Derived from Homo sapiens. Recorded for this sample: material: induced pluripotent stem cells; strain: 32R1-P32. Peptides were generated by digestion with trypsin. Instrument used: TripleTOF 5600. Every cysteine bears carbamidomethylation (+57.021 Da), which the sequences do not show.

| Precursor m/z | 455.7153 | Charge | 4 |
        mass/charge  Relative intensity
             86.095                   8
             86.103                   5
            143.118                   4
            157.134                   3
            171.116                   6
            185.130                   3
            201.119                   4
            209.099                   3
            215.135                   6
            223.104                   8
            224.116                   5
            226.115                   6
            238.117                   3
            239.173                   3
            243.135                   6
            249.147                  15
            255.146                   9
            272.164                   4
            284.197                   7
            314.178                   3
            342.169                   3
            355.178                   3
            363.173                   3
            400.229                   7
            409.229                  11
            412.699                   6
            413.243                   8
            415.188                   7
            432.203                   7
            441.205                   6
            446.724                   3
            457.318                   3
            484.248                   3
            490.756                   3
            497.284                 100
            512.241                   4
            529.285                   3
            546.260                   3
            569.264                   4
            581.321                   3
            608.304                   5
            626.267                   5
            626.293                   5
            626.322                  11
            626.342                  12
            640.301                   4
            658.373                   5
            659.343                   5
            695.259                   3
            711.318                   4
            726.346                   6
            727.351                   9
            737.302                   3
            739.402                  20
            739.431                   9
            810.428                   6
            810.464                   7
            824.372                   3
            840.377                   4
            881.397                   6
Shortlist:
1. PSETPQAEVGPTGCPHR (0.99)
Monoisotopic mass: 1818.8319 Da | Error: +0.1 ppm | Intensity explained: 17% | Cleavages seen: 10 of 16 | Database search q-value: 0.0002 | Protein: Cystathionine beta-synthase (CBS, P35520)
Fragment assignments:
mz,ion
409.229,y3
569.264,y4
626.293,y5
824.372,y7
412.699,y7(2+)
881.397,y8
441.205,y8(2+)
415.188,b4
512.241,b5
640.301,b6
711.318,b7
840.377,b8
432.203,y8-18(2+)
546.260,y10-18(2+)